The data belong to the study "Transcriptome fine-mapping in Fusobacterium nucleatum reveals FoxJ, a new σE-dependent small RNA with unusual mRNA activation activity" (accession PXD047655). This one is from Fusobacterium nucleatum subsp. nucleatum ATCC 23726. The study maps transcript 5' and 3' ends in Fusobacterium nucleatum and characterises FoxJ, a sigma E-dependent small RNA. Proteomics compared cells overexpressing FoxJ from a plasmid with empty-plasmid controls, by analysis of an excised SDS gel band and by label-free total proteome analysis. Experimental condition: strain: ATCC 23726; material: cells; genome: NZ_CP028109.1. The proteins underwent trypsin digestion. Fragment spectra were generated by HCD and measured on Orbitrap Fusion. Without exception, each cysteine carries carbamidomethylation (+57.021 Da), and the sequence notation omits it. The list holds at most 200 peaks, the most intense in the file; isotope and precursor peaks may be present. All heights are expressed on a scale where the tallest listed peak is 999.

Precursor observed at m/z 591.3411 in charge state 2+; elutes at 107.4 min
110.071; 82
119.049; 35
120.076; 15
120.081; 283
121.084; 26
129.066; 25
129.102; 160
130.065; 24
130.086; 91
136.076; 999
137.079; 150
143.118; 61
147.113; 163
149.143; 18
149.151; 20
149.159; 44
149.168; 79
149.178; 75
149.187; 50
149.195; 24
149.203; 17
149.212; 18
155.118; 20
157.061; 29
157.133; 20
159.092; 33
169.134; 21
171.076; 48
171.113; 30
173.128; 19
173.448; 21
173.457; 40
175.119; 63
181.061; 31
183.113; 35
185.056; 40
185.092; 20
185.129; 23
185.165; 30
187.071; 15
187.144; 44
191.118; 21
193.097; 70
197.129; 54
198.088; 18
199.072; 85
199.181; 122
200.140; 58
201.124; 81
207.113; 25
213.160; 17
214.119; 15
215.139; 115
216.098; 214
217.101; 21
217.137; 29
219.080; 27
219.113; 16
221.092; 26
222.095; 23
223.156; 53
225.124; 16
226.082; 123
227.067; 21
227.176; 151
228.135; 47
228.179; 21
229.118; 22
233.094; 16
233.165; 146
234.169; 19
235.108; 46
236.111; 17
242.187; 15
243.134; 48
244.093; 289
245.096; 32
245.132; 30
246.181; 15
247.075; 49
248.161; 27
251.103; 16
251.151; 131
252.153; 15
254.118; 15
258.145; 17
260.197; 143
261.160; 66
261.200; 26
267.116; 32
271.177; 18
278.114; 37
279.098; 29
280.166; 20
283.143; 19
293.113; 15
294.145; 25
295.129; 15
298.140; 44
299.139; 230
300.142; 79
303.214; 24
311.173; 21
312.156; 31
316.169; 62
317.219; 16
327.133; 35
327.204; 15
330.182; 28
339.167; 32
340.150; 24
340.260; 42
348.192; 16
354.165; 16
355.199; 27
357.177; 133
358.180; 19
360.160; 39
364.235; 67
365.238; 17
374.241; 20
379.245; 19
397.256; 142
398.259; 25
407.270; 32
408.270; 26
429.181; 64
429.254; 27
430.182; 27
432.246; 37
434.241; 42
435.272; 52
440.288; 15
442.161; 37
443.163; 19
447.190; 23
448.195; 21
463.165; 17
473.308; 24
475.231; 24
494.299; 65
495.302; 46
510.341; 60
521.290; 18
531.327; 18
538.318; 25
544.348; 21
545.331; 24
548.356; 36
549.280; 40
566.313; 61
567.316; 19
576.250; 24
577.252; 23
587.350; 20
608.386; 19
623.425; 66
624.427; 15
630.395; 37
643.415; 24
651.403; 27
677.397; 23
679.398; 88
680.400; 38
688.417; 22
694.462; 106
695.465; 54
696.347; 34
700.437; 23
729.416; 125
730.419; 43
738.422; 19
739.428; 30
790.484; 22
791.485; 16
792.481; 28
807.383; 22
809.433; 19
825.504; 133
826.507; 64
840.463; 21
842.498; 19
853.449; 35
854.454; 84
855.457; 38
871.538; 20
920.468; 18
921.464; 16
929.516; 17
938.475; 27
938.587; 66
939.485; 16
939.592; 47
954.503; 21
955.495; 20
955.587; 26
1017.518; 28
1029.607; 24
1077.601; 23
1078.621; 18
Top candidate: NELMALLHLK
Match confidence: 99%
Alternatives: -
Mods: none
Chemical formula: C53H92N14O14S
Calculated mass: 1180.6638 Da
Precursor mass error: +3.2 ppm
Cleavages seen: 8 of 9
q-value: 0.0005
Annotation: {"110.071": "imm(H)", "129.102": "y1-H2O", "130.086": "y1-NH3", "147.113": "y1", "216.098": "a2", "217.101": "a2 isotope", "226.082": "b2-H2O", "227.067": "b2-NH3", "242.187": "y2-H2O", "244.093": "b2", "245.096": "b2 isotope", "260.197": "y2", "261.200": "y2 isotope", "316.169": "internal LMA", "339.167": "b3-H2O", "340.150": "b3-NH3", "357.177": "b3", "358.180": "b3 isotope", "364.235": "internal LLH", "365.238": "internal LLH isotope", "379.245": "y3-H2O", "397.256": "y3", "398.259": "y3 isotope", "429.254": "internal LMAL", "435.272": "internal ALLH", "510.341": "y4", "623.425": "y5", "624.427": "y5 isotope", "694.462": "y6", "695.465": "y6 isotope", "825.504": "y7", "826.507": "y7 isotope", "938.587": "y8", "939.592": "y8 isotope"}
Looks chimeric with: YYDMISFLK/2 at m/z 590.29, with b2 327.133, b3 442.161, y4 494.299, y6 738.422, y7 853.449